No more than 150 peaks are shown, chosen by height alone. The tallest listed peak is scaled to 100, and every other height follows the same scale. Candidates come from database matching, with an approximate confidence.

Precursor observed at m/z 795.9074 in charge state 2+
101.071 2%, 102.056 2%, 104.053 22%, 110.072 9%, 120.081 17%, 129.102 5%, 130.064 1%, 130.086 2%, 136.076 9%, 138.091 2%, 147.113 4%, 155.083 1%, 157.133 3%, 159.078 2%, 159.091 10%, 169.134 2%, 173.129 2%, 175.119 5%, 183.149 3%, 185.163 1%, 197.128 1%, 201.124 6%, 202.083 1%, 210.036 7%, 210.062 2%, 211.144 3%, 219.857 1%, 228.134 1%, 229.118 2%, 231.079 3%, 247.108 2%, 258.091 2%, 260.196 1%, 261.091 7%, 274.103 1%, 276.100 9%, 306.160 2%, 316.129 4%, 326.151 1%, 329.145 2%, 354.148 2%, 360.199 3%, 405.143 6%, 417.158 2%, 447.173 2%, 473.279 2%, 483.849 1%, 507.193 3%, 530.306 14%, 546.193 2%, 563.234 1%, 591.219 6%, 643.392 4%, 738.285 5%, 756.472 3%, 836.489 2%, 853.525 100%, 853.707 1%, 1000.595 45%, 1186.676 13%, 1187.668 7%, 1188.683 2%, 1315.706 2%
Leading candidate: SGMEWFPLLGLANR
Posterior probability: 0.99
Competing matches: none found
Formula: C73H111N19O19S; Theoretical neutral mass: 1589.8024 Da; Mass error: -1.4 ppm; Share of listed intensity explained: 73%; Bond coverage: 10 of 13; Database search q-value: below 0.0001; Protein match: RNA-binding protein YlxQ (rulQ, P32729); Protein positions: 2-15; Organism: Bacillus subtilis; Residues whose order the peaks leave open: S1-M3, A12-N13
Peak assignments: 102.056 [imm(E)]; 104.053 [imm(M)]; 120.081 [imm(F)]; 159.091 [imm(W)]; 175.119 [y1]; 183.149 [int(PL-CO)]; 211.144 [int(PL)]; 258.091 [b3-H2O]; 261.091 [int(ME)]; 276.100 [b3]; 316.129 [int(EW)]; 360.199 [y3]; 405.143 [b4]; 473.279 [y4]; 530.306 [y5]; 591.219 [b5]; 643.392 [y6]; 738.285 [b6]; 756.472 [y7]; 836.489 [y8-NH3]; 853.525 [y8]; 1000.595 [y9]; 1186.676 [y10]; 1315.706 [y11]

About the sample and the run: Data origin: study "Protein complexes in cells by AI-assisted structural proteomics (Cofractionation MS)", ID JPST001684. The sample is from Bacillus subtilis subsp. subtilis str. 168. Sample conditions: strain: 168. Proteins were proteolysed with trypsin. Spectrometer: Q Exactive.